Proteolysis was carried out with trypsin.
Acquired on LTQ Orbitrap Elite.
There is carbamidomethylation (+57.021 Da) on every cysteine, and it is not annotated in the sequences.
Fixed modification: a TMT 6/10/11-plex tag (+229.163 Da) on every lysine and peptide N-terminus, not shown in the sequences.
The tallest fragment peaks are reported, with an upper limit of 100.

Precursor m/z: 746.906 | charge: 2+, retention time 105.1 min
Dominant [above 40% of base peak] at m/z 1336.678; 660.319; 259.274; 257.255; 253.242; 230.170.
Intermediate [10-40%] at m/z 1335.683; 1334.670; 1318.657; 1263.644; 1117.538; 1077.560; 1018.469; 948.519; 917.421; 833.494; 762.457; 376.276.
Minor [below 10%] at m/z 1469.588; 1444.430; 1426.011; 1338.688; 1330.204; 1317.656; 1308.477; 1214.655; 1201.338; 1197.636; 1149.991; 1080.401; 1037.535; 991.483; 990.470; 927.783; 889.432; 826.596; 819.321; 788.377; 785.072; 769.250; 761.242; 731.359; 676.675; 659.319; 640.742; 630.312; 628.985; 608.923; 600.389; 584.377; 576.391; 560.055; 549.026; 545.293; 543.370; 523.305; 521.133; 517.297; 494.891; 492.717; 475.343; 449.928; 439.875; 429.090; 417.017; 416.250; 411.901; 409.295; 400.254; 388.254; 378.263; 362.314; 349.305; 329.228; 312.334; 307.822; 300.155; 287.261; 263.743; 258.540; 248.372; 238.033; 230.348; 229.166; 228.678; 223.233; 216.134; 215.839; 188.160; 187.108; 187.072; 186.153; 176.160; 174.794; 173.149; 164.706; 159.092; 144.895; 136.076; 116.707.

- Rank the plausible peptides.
  WEDAGETVK (almost certain, 99%)

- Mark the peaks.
  230.170 is whole tag, 660.319 is b3, 376.276 is y1, 833.494 is y6, 917.421 is b6, 1018.469 is b7, 1077.560 is y8, 948.519 is y7, 762.457 is y5, 1117.538 is b8, 475.343 is y2, 388.254 is a1, 889.432 is a6, 576.391 is y3, 788.377 is b5, 416.250 is b1, 731.359 is b4, 545.293 is b2, 990.470 is a7, 517.297 is a2, 159.092 is W immonium

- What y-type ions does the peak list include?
  y1, y2, y3, y5, y6, y7 and y8.

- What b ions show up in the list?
  b1, b2, b3, b4, b5, b6, b7 and b8.